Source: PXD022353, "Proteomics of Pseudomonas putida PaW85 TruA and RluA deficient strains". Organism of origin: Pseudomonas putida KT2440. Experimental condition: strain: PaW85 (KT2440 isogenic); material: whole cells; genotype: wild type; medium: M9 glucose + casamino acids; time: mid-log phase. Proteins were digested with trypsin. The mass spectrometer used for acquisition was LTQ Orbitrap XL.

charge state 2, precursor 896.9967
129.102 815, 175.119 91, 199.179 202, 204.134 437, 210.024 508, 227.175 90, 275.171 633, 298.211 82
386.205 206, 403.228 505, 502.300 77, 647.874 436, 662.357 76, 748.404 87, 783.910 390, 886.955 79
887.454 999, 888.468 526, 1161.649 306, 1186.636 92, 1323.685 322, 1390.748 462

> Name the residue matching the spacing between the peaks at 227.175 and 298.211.
Peak-to-peak difference 71.036; matches alanine (A), residue mass 71.037.

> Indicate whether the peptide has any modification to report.
No, none to report.

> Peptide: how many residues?
Number of residues: 17.

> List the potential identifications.
IIAATHQNLESLVQAGK
Confidence: 0.99

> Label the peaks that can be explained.
y1-H2O+ = 129.102, a2+ = 199.179, y2+ = 204.134, b2+ = 227.175, y3+ = 275.171, b3+ = 298.211, y4-NH3+ = 386.205, y4+ = 403.228, y5+ = 502.300, y12++ = 662.357, y14++ = 748.404, y15++ = 783.910, y11+ = 1186.636, y12+ = 1323.685, b13+ = 1390.748

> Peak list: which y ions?
y2, y3, y4, y5, y11, y12, y14 and y15.

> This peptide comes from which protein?
DNA-binding transcriptional regulator NtrC (glnG, Q88CY1), residues 277 to 293.

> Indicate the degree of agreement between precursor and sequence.
Calc. m/z 896.9994, error -3.0 ppm.